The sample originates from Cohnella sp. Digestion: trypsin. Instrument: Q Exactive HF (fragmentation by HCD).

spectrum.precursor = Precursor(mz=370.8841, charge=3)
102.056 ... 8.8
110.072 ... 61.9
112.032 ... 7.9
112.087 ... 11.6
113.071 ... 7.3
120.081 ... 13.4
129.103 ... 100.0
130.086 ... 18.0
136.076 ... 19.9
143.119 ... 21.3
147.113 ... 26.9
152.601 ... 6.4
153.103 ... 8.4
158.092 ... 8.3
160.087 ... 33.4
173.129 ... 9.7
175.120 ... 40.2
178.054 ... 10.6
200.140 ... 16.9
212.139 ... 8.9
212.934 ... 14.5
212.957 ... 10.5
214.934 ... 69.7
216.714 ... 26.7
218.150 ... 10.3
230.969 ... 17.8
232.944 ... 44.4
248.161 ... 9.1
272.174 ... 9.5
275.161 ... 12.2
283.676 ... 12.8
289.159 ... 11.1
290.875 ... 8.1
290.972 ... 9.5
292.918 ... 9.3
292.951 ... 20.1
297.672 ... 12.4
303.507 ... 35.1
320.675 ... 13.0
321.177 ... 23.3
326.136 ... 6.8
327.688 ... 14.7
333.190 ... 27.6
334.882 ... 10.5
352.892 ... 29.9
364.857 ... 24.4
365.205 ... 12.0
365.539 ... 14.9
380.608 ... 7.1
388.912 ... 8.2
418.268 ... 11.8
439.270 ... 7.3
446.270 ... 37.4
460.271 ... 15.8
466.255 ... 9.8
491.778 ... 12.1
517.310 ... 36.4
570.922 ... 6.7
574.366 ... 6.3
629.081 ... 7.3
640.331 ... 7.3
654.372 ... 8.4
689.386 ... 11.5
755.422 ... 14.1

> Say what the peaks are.
imm. H	110.072
imm. R-NH3	112.087
b(2)-H2O(2+)	113.071
y(1)-NH3	158.092
y(1)	175.120
b(5)-NH3(2+)	289.159
b(5)(2+)	297.672
y(6)(2+)	327.688
y(3)	333.190
b(4)-H2O	439.270
y(4)	446.270
y(9)(2+)	491.778
y(5)	517.310
y(6)	654.372
y(7)	755.422

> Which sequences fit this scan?
- KNLTHALGTR (0.99)